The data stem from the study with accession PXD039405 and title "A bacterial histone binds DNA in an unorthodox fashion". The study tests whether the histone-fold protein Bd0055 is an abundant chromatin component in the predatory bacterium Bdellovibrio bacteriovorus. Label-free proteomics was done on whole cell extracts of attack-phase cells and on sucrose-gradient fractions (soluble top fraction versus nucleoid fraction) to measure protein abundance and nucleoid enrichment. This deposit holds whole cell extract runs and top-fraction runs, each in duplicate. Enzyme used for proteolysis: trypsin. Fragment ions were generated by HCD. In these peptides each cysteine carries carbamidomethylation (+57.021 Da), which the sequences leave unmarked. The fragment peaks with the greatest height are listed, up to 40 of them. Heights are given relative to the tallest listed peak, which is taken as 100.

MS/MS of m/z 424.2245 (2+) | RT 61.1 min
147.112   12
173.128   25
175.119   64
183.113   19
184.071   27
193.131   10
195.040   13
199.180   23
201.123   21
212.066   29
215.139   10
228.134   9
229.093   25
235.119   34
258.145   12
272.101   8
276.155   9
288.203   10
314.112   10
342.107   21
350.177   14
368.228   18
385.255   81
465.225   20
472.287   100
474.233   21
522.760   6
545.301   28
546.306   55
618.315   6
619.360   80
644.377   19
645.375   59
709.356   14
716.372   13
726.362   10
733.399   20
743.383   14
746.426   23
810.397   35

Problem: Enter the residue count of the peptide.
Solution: Its length is 7 residues.

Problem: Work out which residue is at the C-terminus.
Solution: R, that is, arginine.

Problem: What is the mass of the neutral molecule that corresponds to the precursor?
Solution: It is 846.434 Da, since (m/z − 1.00728) × 2 gives that value.

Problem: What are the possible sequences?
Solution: NNFSPLR, 99%

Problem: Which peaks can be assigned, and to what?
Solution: y1 175.12, y2 288.20, y3 385.26, y4 472.29, y5 619.36, y6 733.40, b2 229.09, y3-NH3 368.23, y4-NH3++ 228.13, y6-NH3 716.37, b2-NH3 212.07

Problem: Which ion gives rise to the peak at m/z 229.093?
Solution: At m/z 229.093: b2, corresponding to the first 2 residues (NN), charge 1+.

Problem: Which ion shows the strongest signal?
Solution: m/z 472.287, ion y4, the last 4 residues (SPLR), charge 1+.